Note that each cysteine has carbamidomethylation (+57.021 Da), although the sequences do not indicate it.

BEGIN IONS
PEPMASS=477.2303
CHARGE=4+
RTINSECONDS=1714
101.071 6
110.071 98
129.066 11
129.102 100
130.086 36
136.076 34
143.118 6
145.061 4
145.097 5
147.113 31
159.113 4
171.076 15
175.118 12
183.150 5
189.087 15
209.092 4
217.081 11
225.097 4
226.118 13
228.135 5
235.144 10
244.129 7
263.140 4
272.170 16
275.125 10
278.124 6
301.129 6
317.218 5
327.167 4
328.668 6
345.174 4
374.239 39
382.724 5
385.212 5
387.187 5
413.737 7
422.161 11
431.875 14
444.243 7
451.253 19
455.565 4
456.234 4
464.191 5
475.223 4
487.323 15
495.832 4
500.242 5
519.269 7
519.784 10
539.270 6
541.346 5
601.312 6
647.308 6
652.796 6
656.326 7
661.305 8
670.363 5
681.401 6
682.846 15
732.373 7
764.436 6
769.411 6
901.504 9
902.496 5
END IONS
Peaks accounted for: {"147.113": "y1 +K", "317.218": "y3 +GI", "159.113": "y3++", "374.239": "y4 +G", "487.323": "y5 +I", "681.401": "y7 +GH", "500.242": "y9++ +HT[Phospho]", "217.081": "b2 +TD", "345.174": "b3 +K", "444.243": "b4 +V", "129.102": "y1-H2O", "130.086": "y1-NH3", "764.436": "y8-H3PO4", "382.724": "y8-H3PO4++", "901.504": "y9-H3PO4", "451.253": "y9-H3PO4++", "519.784": "y10-H3PO4++", "601.312": "y11-H3PO4++", "682.846": "y12-H3PO4++", "732.373": "y13-H3PO4++", "327.167": "b3-H2O", "661.305": "b11-H3PO4++", "189.087": "a2", "228.135": "IGG internal", "235.144": "VY-CO internal", "244.129": "DK internal", "263.140": "VY internal", "275.125": "HH internal", "301.129": "YH internal", "464.191": "YYH internal", "110.071": "immonium H", "136.076": "immonium Y"}
First choice: TDKVYYHHT[Phospho]GHIGGIK
P(correct): 0.99
Other contenders: -
Modified residues: phosphorylation on T9 | Monoisotopic mass: 1904.8934 Da | Precursor mass error: -0.7 ppm | Matched intensity: 71% | Bonds covered: 9 of 15 | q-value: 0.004

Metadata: Digestion: trypsin. Fragment spectra were generated by HCD and measured on Q Exactive HF.